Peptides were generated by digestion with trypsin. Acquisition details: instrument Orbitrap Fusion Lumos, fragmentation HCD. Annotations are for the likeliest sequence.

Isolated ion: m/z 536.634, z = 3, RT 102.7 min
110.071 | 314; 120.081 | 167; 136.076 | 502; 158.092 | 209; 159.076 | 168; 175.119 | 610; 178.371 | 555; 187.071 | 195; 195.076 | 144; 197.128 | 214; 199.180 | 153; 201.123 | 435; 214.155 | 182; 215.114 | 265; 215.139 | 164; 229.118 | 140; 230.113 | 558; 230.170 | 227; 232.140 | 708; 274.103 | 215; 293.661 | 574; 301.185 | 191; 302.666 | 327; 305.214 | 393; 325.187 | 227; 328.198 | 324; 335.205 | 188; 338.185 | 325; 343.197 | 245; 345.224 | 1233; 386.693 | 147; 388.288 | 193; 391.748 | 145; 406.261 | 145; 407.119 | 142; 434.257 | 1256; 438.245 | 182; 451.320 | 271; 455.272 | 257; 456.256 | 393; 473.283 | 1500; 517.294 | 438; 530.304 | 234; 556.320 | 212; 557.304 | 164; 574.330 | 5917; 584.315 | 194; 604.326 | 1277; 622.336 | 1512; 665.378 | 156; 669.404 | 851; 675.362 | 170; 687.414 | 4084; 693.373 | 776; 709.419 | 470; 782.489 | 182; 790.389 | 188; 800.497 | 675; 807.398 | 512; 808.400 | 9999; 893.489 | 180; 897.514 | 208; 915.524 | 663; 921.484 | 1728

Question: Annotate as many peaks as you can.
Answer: b5 808.400 | y5 574.330 | y6 687.414 | b6 921.484 | b3 622.336 | y4 473.283 | b3-H2O 604.326 | b1 434.257 | y3 345.224 | y6-H2O 669.404 | b4 693.373 | y2 232.140 | y7 800.497 | y8 915.524 | y1 175.119 | int. TQ 230.113 | b2-H2O 517.294 | int. DI-CO 201.123 | tag ion 305.214 | y4-NH3 456.256 | y3-NH3 328.198 | y2-NH3 215.114 | y4-H2O 455.272 | int. LTQ 343.197 | int. LTQ-H2O 325.187 | int. SAD 274.103 | int. LT-H2O 197.128 | y5-H2O 556.320 | y1-NH3 158.092 | y8-H2O 897.514 | int. AD 187.071 | b5-H2O 790.389 | y6-H2O²⁺ 335.205 | y7-H2O 782.489 | a6 893.489 | b4-H2O 675.362 | int. SA 159.076 | y5-NH3 557.304 | int. LT 215.139 | a4 665.378 | y7-H2O²⁺ 391.748 | a1 406.261 | int. DI 229.118

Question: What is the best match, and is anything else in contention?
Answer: (tmtpro)-ETSADILTQIGR
Match confidence: almost certain, 99%
Competing matches: -

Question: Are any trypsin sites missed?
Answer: None present.

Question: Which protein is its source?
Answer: Voltage-gated monoatomic cation channel TMEM109 (Tmem109, Q3UBX0), residues 48 to 59.

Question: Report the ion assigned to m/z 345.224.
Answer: m/z 345.224 corresponds to y3, i.e. the last 3 residues (IGR), charge 1+.

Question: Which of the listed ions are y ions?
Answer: y1, y2, y3, y4, y5, y6, y7 and y8.